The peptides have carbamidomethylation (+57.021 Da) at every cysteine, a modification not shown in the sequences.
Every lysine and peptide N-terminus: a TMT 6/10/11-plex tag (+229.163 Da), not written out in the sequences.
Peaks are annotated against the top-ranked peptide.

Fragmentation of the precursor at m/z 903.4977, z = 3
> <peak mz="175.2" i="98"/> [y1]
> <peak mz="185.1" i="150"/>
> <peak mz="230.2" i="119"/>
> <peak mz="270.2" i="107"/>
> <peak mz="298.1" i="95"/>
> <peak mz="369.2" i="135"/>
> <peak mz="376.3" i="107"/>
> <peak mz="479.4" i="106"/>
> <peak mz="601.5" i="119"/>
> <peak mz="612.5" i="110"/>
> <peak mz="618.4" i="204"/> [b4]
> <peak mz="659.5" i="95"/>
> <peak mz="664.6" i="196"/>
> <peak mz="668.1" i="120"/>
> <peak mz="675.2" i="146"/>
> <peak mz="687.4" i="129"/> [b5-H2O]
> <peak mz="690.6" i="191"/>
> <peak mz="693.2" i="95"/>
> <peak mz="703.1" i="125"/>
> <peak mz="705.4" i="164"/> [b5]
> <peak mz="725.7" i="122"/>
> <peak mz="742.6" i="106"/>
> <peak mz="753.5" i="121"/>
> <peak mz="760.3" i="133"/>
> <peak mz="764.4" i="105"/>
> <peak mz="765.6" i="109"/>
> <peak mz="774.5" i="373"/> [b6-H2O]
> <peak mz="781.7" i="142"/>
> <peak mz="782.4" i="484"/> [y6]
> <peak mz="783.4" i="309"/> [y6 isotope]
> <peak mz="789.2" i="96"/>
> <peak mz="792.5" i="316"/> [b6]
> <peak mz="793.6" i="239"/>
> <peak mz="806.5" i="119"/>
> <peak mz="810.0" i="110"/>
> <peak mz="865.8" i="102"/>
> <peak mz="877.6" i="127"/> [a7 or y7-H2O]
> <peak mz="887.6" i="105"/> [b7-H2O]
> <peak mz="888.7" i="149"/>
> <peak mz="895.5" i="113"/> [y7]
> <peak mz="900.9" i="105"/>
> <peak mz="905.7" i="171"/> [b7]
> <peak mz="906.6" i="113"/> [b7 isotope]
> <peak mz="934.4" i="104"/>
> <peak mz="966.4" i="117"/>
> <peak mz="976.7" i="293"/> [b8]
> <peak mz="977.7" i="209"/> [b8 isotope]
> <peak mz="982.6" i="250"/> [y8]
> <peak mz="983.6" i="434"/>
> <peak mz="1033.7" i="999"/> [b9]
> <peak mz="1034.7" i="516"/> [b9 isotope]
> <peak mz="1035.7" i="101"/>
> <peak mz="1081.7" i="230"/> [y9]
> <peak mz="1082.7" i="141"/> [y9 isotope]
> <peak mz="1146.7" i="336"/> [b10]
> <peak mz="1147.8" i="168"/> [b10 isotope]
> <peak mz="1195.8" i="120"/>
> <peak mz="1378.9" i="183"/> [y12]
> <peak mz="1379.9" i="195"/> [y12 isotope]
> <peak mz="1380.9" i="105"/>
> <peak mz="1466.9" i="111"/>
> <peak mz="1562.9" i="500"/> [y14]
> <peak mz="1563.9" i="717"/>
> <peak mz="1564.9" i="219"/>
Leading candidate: LSSTSSLAGIPSPSLVSLPSFFER (confidence 99%)
Calculated monoisotopic mass: 2707.4635 Da; Mass error: +2.9 ppm; Matched intensity: 54%; Backbone bonds with an ion: 13 of 23; Source protein: Protein ECT2 (ECT2, Q9H8V3); Protein's organism: Homo sapiens; Measured neutral mass: 2707.471 Da

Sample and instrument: This one is from Homo sapiens. Digest: trypsin. Instrument: Orbitrap Fusion (fragmentation by HCD). Low-resolution MS/MS; allow 0.5 m/z on fragment masses.